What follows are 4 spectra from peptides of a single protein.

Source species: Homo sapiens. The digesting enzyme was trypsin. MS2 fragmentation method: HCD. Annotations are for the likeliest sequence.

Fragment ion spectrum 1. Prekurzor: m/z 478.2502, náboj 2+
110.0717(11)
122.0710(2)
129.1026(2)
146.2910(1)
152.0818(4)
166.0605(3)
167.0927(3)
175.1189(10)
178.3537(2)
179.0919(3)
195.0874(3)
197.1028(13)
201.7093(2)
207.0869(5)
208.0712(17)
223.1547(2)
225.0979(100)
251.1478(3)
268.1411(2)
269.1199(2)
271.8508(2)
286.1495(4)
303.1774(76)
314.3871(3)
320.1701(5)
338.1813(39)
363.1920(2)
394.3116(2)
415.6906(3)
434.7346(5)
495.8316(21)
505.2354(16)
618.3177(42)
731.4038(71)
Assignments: 225.0979 = b2 | 303.1774 = y2 | 731.4038 = y6 | 618.3177 = y5 | 338.1813 = b3 | 505.2354 = y4 | 197.1028 = a2 | 110.0717 = imm. H | 175.1189 = y1 | 207.0869 = b2-18 | 434.7346 = y7^2+ | 320.1701 = b3-18 | 286.1495 = y2-17 | 251.1478 = internal HL | 223.1547 = internal HL-28
Rank 1: SHLISDQR
Chance of being right: 0.99
Could also be: none found

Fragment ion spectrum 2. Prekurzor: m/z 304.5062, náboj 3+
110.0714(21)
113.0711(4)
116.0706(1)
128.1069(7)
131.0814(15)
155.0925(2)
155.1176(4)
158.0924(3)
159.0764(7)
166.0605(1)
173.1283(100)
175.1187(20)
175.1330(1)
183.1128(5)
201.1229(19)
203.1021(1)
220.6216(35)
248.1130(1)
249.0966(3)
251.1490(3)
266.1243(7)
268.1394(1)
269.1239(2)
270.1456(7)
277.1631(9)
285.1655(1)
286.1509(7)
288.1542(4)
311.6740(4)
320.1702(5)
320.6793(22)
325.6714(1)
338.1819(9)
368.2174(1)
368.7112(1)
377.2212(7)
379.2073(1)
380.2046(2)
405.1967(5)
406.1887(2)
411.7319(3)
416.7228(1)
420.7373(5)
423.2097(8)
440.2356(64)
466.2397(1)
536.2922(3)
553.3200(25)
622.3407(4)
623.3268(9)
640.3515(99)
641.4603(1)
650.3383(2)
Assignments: 173.1283 = internal SL-28 | 640.3515 = y5 | 440.2356 = y3 | 220.6216 = y3^2+ | 553.3200 = y4 | 320.6793 = y5^2+ | 110.0714 = imm. H | 175.1187 = y1 | 201.1229 = internal SL | 131.0814 = a2 | 338.1819 = internal SIH | 277.1631 = y4^2+ | 623.3268 = y5-17 | 423.2097 = y3-17 | 286.1509 = y2-17 | 377.2212 = y6^2+ | 270.1456 = internal SLS-18 | 159.0764 = b2 | 266.1243 = internal HQ | 420.7373 = y7^2+ | 320.1702 = internal SIH-18 | 183.1128 = internal SL-18 | 311.6740 = y5-18^2+ | 288.1542 = internal SLS | 622.3407 = y5-18 | 251.1490 = internal IH | 411.7319 = y7-18^2+ | 158.0924 = y1-17 | 536.2922 = y4-17 | 285.1655 = y2-18 | 368.7112 = y6-17^2+ | 379.2073 = internal IHQ | 368.2174 = y6-18^2+ | 466.2397 = internal SIHQ
Rank 1: ASLSIHQR
Chance of being right: 0.99
Could also be: none found

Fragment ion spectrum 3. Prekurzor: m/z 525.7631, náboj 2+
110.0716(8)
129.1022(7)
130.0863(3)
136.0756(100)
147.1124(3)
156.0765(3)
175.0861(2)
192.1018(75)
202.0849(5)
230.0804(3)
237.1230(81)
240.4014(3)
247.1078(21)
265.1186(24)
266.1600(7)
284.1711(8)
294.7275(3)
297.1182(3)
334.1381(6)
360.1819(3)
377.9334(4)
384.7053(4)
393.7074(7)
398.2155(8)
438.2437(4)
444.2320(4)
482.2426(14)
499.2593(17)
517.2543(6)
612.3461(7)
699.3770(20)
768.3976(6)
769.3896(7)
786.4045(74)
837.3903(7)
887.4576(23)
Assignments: 136.0756 = imm. Y | 237.1230 = a2 | 786.4045 = y7 | 265.1186 = b2 | 887.4576 = y8 | 247.1078 = b2-18 | 699.3770 = y6 | 499.2593 = y4 | 110.0716 = imm. H | 398.2155 = y3 | 284.1711 = y2 | 129.1022 = y1-18 | 266.1600 = y2-18 | 769.3896 = y7-17 | 612.3461 = y5 | 393.7074 = y7^2+ | 334.1381 = b3-18 | 768.3976 = y7-18 | 517.2543 = prec-17^2+ | 444.2320 = y8^2+ | 384.7053 = y7-18^2+ | 130.0863 = y1-17 | 147.1124 = y1
Rank 1: YTSSLTNHK
Chance of being right: 0.99
Could also be: none found

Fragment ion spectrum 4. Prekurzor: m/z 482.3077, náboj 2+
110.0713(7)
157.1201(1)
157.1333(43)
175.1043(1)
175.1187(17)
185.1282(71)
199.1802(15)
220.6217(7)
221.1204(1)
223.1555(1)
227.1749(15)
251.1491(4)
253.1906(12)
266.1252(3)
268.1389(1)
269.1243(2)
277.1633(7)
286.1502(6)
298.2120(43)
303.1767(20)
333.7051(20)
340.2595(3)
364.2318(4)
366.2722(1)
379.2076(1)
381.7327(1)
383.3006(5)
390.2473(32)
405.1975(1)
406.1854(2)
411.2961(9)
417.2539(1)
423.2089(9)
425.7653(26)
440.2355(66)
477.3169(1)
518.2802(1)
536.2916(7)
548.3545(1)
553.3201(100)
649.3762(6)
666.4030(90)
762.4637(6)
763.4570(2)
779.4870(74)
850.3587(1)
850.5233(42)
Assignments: 553.3201 = y4 | 666.4030 = y5 | 779.4870 = y6 | 185.1282 = b2 | 440.2355 = y3 | 157.1333 = a2 | 298.2120 = b3 | 850.5233 = y7 | 390.2473 = y6^2+ | 425.7653 = y7^2+ | 303.1767 = y2 | 333.7051 = y5^2+ | 175.1187 = y1 | 199.1802 = internal LL-28 | 227.1749 = internal LL | 423.2089 = y3-17 | 411.2961 = b4 | 277.1633 = y4^2+ | 110.0713 = imm. H | 536.2916 = y4-17 | 286.1502 = y2-17 | 762.4637 = y6-17 | 649.3762 = y5-17 | 383.3006 = a4 | 251.1491 = internal LH | 364.2318 = internal LLH | 340.2595 = internal LLL | 266.1252 = internal HQ | 477.3169 = internal LLLH | 417.2539 = y7-17^2+ | 223.1555 = internal LH-28 | 379.2076 = internal LHQ | 381.7327 = y6-17^2+
Rank 1: IALLLHQR
Chance of being right: 0.99
Could also be: none found

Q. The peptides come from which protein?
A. Zinc finger protein 169 (ZNF169, Q14929).

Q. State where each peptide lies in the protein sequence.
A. ASLSIHQR (275-282), YTSSLTNHK (301-309), IALLLHQR (331-338), SHLISDQR (527-534).

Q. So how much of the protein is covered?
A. 5% (33 of 603 residues).